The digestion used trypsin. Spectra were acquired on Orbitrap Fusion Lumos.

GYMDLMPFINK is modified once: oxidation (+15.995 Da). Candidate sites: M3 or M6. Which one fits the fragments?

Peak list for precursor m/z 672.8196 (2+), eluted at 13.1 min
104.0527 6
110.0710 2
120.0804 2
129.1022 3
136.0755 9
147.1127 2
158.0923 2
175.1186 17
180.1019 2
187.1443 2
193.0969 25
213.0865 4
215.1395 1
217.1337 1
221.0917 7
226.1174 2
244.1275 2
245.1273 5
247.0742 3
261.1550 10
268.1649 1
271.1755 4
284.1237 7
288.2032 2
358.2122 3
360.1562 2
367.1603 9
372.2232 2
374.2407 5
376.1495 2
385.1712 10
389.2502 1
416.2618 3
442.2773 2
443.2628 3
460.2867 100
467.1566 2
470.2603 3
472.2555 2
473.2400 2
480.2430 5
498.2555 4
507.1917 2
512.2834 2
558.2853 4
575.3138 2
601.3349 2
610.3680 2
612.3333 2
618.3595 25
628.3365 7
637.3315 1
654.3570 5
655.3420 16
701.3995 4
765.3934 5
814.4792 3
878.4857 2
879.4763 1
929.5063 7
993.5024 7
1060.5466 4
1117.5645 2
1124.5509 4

Fits M6, not M3: y6 at 765.3934, y7 at 878.4857 and y8 at 993.5024. The modification lies on M6, hence GYMDLM(ox)PFINK.

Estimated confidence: 99%
Matched peaks: immonium M = 104.05; immonium F = 120.08; y1-H2O = 129.10; immonium Y = 136.08; y1 = 147.11; a2 = 193.10; b2 = 221.09; y2-NH3 = 244.13; y2 = 261.16; PFI internal = 358.21; MDL internal = 360.16; y3 = 374.24; b4 = 467.16; PFIN internal = 472.26; MDLM(ox) internal = 507.19; y5-NH3 = 601.33; y5 = 618.36; y6-CH4SO = 701.40; y6 = 765.39; y7-CH4SO = 814.48; y7 = 878.49; y8-CH4SO = 929.51; y8 = 993.50; y9-CH4SO = 1060.55; y9 = 1124.55